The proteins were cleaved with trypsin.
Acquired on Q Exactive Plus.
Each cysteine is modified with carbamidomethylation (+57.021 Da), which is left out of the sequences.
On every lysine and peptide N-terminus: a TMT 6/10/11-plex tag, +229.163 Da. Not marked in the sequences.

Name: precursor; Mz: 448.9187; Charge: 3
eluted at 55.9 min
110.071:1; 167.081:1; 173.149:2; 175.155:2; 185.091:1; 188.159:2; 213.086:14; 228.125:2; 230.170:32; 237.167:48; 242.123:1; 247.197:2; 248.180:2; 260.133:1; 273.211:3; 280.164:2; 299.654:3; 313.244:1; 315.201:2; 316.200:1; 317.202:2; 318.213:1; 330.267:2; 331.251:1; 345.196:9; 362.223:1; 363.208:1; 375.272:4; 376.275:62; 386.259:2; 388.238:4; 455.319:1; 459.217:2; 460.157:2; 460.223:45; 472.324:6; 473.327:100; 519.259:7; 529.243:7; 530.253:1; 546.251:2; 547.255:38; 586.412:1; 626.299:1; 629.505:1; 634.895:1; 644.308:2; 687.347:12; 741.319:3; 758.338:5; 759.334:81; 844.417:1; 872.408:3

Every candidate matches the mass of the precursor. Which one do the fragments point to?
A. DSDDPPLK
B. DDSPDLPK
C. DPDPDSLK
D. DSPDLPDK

B
Count of matched b and y ions: 5 for A, 9 for B, 2 for C and 3 for D.

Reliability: 99%
Peaks accounted for: 376.275: y1; 473.327: y2; 237.167: y2++; 586.412: y3; 345.196: b1; 460.223: b2; 547.255: b3; 644.308: b4; 759.334: b5; 455.319: y2-H2O; 529.243: b3-H2O; 626.299: b4-H2O; 741.319: b5-H2O; 317.202: a1; 519.259: a3; 167.081: int(SP-H2O); 185.091: int(SP); 213.086: int(PD); 230.170: whole tag